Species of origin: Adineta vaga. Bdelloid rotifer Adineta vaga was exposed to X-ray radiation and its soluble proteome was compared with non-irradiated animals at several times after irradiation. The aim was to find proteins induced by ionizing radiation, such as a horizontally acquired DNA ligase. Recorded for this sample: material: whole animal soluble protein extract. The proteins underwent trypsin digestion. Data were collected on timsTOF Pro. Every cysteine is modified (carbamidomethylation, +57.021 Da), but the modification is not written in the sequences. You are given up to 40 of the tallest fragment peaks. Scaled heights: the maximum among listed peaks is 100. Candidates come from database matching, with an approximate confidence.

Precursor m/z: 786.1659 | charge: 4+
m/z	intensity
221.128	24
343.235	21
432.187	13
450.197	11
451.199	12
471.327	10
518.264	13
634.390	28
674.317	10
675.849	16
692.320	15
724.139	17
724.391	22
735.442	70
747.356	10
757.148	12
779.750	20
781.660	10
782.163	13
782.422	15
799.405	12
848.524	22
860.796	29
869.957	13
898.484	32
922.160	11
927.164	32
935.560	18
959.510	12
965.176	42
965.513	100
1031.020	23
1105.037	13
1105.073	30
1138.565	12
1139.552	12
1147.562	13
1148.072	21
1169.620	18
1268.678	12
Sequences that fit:
1) TFNSVE[+14.0157]IKPE[+14.0157]MVGHYLGEFSITYKPVK, 0.85
2) other, 0.15
Theoretical neutral mass: 3140.6256 Da | Explained intensity: 71% | Cleavages seen: 15 of 26 | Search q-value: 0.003 | Residues whose order the peaks leave open: T1-F2, V5-E6, P9-V12, G13-H14, Y15-L16, G17-F19, P25-K27
Marked peaks:
221.128	24	a2
343.235	21	y3
432.187	13	b4-H2O
450.197	11	b4
451.199	12	?
471.327	10	y4
518.264	13	?
634.390	28	y5
674.317	10	b6-H2O
675.849	16	?
692.320	15	b6
724.139	17	y25++++
724.391	22	y25++++ isotope
735.442	70	y6
747.356	10	?
757.148	12	?
779.750	20	y20+++
781.660	10	prec-H2O++++
782.163	13	?
782.422	15	?
799.405	12	b14++
848.524	22	y7
860.796	29	?
869.957	13	y15++
898.484	32	?
922.160	11	?
927.164	32	y24+++
935.560	18	y8
959.510	12	?
965.176	42	y25+++
965.513	100	y25+++ isotope
1031.020	23	?
1105.037	13	?
1105.073	30	y19++
1138.565	12	b20-H2O++
1139.552	12	?
1147.562	13	b20++
1148.072	21	b20++ isotope
1169.620	18	?
1268.678	12	y11